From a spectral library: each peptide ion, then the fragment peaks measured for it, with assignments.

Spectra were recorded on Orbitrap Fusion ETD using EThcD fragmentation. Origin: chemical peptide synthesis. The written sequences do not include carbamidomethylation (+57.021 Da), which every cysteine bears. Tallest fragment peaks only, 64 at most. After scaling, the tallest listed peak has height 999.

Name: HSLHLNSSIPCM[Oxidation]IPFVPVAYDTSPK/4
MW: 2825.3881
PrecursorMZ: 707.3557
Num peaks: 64
110.0710 84 imm(H)
124.0758 74
147.1131 57 y1
178.2204 210
244.1656 260 y2
331.1979 196 y3
355.4226 65
390.2420 72
415.2179 254 y4-NH3
447.2300 62 c8(2+)
487.2672 92
489.2484 55 y9(2+)
492.2666 99 c4
502.9085 55 b13(3+)
594.3297 272
660.8466 87 y12(2+)
675.3708 67
695.3257 63 z6+H
698.3677 83
698.8505 263
719.3944 184 c6
753.8662 95 b13(2+)
754.3643 109 b13(2+) M+1
765.3555 211 z7
766.3701 61
806.4294 218 c7
810.8976 60 c14(2+)
863.4221 57 y8-NH3
864.4274 103 z8
879.4510 74
884.4260 70 c15(2+)
893.4517 189 c8
916.4553 70 b16-H2O(2+)
919.4471 450 y16(2+)
970.4718 62
977.4863 316 y9
982.4854 349 c17(2+)
983.0002 414
990.5129 81
997.4825 82
1031.5258 106
1032.0292 610 c18(2+)
1033.5164 78
1034.0497 75
1039.5110 86
1052.5155 80
1053.0303 263
1053.5183 183
1060.5452 271 z10
1061.0322 999
1067.5479 186 c19(2+)
1149.0917 184 c20(2+)
1149.5767 301
1206.6068 669 c21(2+)
1237.5997 169
1256.6072 75
1257.1407 357 c22(2+)
1257.6287 624
1263.6289 71 c11
1285.6600 91
1320.6824 327 y12
1337.6495 96
1349.6653 104
1370.7496 74
Reliability: 99%